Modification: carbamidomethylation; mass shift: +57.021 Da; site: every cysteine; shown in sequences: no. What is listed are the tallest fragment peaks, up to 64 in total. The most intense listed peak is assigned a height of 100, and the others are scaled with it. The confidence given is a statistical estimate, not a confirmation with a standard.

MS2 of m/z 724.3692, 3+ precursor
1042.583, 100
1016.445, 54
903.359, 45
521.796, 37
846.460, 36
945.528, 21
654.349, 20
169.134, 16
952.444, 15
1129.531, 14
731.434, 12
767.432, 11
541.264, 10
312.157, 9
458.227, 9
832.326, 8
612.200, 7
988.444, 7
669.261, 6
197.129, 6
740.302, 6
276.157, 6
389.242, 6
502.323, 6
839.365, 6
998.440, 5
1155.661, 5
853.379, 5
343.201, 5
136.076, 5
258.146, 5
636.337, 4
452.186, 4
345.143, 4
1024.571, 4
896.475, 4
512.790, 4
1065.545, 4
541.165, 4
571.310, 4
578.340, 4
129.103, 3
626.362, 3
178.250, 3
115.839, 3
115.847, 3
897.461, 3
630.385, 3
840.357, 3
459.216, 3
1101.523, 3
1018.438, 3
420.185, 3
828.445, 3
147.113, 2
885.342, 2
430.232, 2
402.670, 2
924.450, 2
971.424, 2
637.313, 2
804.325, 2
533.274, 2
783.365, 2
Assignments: {"129.10": "y(1)-H2O", "136.08": "imm. Y", "147.11": "y(1)", "169.13": "int PV-CO", "197.13": "int PV", "258.15": "y(2)-H2O", "276.16": "y(2)", "312.16": "int PVD", "343.20": "int TQL", "345.14": "int DTQ", "389.24": "y(3)", "452.19": "b(7)++", "458.23": "int DTQL", "502.32": "y(4)", "512.79": "y(9)-H2O++", "521.80": "y(9)++", "541.17": "int DM[+15.9949]DY", "541.26": "int PVDTQ", "578.34": "y(10)++", "626.36": "y(11)-NH3++", "630.39": "y(5)", "654.35": "int PVDTQL", "669.26": "b(5)", "731.43": "y(6)", "804.33": "a(6)", "828.45": "y(7)-H2O", "832.33": "b(6)", "839.37": "b(7)-CH4SO", "846.46": "y(7)", "885.34": "b(7)-H2O", "903.36": "b(7)", "945.53": "y(8)", "952.44": "b(8)-CH4SO", "988.44": "a(8)", "998.44": "b(8)-H2O", "1016.45": "b(8)", "1024.57": "y(9)-H2O", "1042.58": "y(9)", "1129.53": "b(9)", "1155.66": "y(10)"}
Best candidate: YKDM[+15.9949]DYAILPVDTQLIEK
Reliability: 0.99
Modifications: oxidation on M4
Formula: C98H155N21O32S
Mass error: -0.5 ppm
Backbone bonds with an ion: 13 of 17
Source protein: Vitellogenin-1 (vit-1, P55155)
Protein's organism: Caenorhabditis elegans
Observed mass: 2170.086 Da

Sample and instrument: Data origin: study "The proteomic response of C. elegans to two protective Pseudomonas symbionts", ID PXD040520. The sample analysed here came from Caenorhabditis elegans. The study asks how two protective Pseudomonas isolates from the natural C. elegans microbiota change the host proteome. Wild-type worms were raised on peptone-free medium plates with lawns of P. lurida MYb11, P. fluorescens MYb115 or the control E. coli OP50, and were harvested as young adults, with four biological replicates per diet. The protease used was trypsin. Tandem mass spectra were obtained on Orbitrap Fusion Lumos by means of HCD fragmentation.